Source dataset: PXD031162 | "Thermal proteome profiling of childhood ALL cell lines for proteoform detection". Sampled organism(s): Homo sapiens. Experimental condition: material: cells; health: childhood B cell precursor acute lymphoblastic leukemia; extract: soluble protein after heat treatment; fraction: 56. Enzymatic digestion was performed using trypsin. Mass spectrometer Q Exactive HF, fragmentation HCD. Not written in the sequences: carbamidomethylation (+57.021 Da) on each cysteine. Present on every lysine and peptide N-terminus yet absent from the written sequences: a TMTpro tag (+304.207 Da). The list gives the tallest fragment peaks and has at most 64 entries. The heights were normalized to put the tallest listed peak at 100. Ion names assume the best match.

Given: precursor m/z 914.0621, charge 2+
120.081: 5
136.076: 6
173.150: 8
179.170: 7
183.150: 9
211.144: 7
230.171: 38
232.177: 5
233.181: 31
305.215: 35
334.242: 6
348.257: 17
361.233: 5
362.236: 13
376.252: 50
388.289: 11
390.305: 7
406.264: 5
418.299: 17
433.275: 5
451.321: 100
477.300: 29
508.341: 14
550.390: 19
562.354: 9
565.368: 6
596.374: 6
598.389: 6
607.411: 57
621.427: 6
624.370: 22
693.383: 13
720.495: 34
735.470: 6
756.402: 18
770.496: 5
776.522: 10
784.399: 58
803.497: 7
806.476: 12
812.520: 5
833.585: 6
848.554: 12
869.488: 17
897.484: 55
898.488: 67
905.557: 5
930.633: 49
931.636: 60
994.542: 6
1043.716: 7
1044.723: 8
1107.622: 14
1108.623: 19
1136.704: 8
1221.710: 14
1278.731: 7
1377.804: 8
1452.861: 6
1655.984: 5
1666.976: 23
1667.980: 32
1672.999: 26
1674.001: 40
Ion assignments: 451.321 [y1], 550.390 [y2], 607.411 [y3], 720.495 [y4], 833.585 [y5], 930.633 [y6], 1043.716 [y7], 376.252 [b1], 477.300 [b2], 624.370 [b3], 784.399 [b4], 897.484 [b5], 994.542 [b6], 1107.622 [b7], 348.257 [a1], 596.374 [a3], 756.402 [a4], 869.488 [a5], 183.150 [internal-LP-CO], 211.144 [internal-LP], 120.081 [Imm-F], 305.215 [intact tag], 1044.723 [y7 iso1], 1108.623 [b7 iso1]
Possible peptides:
- ATFCLPILGVK 99%
Monoisotopic mass: 1826.0985 Da
Precursor mass error: +6.1 ppm
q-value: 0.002
Protein match: Ribosome biogenesis protein NSA2 homolog (NSA2, O95478)
Organism: Homo sapiens
Measured neutral mass: 1826.110 Da
Order taken from the database: none